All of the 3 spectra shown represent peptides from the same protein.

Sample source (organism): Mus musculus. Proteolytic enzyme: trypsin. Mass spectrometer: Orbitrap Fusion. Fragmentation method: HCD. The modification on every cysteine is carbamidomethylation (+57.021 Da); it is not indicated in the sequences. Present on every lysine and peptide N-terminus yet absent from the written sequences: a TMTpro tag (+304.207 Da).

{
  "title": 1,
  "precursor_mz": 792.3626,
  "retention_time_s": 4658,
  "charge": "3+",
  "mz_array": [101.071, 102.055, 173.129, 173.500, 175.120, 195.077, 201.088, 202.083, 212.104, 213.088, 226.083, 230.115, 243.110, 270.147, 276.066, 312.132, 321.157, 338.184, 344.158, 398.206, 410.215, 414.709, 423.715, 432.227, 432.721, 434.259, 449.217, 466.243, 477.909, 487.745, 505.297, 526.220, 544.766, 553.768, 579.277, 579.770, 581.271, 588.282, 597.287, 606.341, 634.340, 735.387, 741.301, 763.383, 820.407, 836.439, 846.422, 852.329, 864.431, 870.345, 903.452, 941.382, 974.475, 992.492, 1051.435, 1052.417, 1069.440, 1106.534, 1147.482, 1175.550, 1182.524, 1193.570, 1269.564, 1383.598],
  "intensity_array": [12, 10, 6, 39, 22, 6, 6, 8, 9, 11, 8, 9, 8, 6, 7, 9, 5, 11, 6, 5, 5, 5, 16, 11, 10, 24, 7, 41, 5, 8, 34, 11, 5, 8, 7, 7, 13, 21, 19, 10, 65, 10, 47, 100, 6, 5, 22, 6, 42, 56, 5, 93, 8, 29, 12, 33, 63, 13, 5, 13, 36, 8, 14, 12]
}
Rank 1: EAEETQNSLQAECDQYR
How sure: 0.99
Next best: -
Peak assignments: Q immonium at 101.071 | E immonium at 102.055 | y1 at 175.120 | AE internal at 201.088 | NS internal at 202.083 | TQ-H2O internal at 212.104 | TQ internal at 230.115 | QN internal at 243.110 | CD internal at 276.066 | y2-NH3 at 321.157 | y2 at 338.184 | TQN internal at 344.158 | b1 at 434.259 | y3-NH3 at 449.217 | y3 at 466.243 | b2 at 505.297 | y8-H2O²⁺ at 526.220 | y4 at 581.271 | a3 at 606.341 | b3 at 634.340 | a4 at 735.387 | y5 at 741.301 | b4 at 763.383 | a5 at 836.439 | b5-H2O at 846.422 | y6-H2O at 852.329 | b5 at 864.431 | y6 at 870.345 | y7 at 941.382 | b6-H2O at 974.475 | b6 at 992.492 | y8-H2O at 1051.435 | y8-NH3 at 1052.417 | y8 at 1069.440 | b7 at 1106.534 | b8-H2O at 1175.550 | y9 at 1182.524 | b8 at 1193.570 | y10 at 1269.564 | y11 at 1383.598

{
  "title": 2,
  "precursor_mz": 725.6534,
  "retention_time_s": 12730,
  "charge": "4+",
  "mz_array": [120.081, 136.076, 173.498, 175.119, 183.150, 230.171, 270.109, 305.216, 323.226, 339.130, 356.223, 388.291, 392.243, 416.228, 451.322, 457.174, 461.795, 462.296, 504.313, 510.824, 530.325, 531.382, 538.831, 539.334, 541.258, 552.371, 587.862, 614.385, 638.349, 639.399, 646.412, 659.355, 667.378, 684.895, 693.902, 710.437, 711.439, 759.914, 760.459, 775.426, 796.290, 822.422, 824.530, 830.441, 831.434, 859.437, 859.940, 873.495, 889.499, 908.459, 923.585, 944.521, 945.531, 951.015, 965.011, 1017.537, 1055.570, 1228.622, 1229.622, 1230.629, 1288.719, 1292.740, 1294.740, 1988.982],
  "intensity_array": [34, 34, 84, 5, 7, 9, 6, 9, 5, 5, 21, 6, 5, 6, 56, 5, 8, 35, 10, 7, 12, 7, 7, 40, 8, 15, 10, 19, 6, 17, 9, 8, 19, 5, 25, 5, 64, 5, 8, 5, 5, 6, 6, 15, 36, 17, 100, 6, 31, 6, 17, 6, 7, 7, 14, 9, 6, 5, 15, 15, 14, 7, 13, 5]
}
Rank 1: KGEPGPPDCDGPLFLPYK
How sure: 0.99
Next best: -
Peak assignments: F immonium at 120.081 | Y immonium at 136.076 | DGP internal at 270.109 | cleaved tag at 305.216 | y3²⁺ at 356.223 | y1 at 451.322 | b3²⁺ at 462.296 | b4²⁺ at 510.824 | b5-H2O²⁺ at 530.325 | b5²⁺ at 539.334 | b6²⁺ at 587.862 | y2 at 614.385 | b8-H2O²⁺ at 684.895 | b8²⁺ at 693.902 | y3 at 711.439 | b10-H2O²⁺ at 822.422 | y4 at 824.530 | b10²⁺ at 831.434 | b11²⁺ at 859.940 | b12²⁺ at 908.459 | b3 at 923.585 | b13²⁺ at 965.011

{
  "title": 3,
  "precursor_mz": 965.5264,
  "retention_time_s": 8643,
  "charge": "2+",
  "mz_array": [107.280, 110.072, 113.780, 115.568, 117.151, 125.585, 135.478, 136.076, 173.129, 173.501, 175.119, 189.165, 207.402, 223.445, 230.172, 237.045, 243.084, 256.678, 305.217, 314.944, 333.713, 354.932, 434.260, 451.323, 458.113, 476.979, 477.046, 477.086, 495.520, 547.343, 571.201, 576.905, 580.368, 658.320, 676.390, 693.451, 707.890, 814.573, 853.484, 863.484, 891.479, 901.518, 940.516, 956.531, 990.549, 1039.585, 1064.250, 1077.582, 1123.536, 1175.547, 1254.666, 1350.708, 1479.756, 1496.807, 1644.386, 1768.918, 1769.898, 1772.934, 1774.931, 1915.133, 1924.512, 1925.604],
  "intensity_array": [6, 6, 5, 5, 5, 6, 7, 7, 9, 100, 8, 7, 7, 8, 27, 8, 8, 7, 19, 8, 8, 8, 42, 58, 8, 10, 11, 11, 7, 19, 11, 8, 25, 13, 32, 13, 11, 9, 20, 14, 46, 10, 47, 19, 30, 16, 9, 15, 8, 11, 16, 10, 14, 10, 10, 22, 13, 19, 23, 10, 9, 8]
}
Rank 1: ELESQVSCLEK
How sure: 0.99
Next best: -
Peak assignments: cleaved tag at 305.217 | b1 at 434.260 | y1 at 451.323 | b2 at 547.343 | y2 at 580.368 | b3 at 676.390 | y3 at 693.451 | y4 at 853.484 | a5 at 863.484 | b5 at 891.479 | y5 at 940.516 | p-H2O²⁺ at 956.531 | b6 at 990.549 | y6 at 1039.585 | b7 at 1077.582 | y8 at 1254.666 | b9 at 1350.708 | y10 at 1496.807

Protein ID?
Ribosome-binding protein 1 (Rrbp1, Q99PL5).